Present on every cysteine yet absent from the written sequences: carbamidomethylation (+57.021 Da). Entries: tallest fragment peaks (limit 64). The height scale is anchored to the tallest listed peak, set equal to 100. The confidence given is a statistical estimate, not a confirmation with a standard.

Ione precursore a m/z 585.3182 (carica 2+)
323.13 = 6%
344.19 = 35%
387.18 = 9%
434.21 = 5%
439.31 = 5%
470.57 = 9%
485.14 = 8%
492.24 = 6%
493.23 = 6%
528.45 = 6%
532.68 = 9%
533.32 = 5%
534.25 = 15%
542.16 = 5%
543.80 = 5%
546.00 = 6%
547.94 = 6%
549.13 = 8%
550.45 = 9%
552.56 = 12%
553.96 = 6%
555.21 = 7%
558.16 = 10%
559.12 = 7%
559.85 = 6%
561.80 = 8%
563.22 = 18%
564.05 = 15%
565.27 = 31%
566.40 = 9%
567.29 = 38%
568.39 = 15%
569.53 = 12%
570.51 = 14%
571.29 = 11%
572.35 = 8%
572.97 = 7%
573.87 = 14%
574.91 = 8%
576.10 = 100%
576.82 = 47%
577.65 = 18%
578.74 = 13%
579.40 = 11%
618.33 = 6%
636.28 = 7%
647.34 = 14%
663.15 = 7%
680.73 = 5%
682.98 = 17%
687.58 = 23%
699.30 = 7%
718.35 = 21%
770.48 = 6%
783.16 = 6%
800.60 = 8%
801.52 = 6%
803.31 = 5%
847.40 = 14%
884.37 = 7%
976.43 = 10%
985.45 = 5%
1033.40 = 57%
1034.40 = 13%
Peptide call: K[Label:13C(6)15N(2)]GEEALFTTR[Label:13C(6)15N(4)] [0.99]
Calculated monoisotopic mass: 1168.6207 Da
Share of listed intensity explained: 34%
Bond coverage: 9 of 9
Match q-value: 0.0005
Organism: Homo sapiens
Residues whose order the peaks leave open: none
Peak annotations:
y3	387.18
y4	534.25
y5	647.34
y6	718.35
y7	847.40
y8	976.43
y9	1033.40
b3	323.13
b6	636.28
b8	884.37
b9	985.45
b4-H2O	434.21
b6-H2O	618.33
p-H2O^2	576.10
y9 13C	1034.40

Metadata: The sample was sourced from Homo sapiens. Proteins were subjected to digestion with trypsin. Run on Orbitrap Fusion, fragmented with CID. Fragment tolerance: 0.5 m/z.